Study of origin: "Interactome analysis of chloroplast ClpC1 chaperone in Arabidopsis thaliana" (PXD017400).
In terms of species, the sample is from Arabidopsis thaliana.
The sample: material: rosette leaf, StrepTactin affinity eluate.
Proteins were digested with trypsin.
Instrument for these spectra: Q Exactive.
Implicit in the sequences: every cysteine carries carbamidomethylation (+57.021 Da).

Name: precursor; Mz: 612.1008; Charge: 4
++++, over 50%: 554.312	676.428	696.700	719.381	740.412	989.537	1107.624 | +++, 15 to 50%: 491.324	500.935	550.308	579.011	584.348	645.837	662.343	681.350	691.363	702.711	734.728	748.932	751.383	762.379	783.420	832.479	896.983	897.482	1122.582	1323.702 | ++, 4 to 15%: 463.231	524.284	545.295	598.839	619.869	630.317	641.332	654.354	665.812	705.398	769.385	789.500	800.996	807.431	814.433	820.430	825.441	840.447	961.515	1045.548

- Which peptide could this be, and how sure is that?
  LIIQGKNLELSEPIKQHVEEK
Confidence: 99%
Competing matches: -

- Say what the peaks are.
  554.312 y9(2+); 641.332 y5; 662.343 y11(2+); 702.711 y18(3+); 740.412 y19(3+); 751.383 y6-18; 769.385 y6; 783.420 y13(2+); 896.983 y15(2+); 897.482 y7; 989.537 y17(2+); 1107.624 y9; 1323.702 y11

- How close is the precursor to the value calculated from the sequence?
  Expected m/z 612.0982; deviation +4.2 ppm.

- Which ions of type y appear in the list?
  y5, y6, y7, y9, y11, y13, y15, y17, y18 and y19.

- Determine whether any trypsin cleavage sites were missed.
  Missed cleavage count: 2; located after K6 and K15.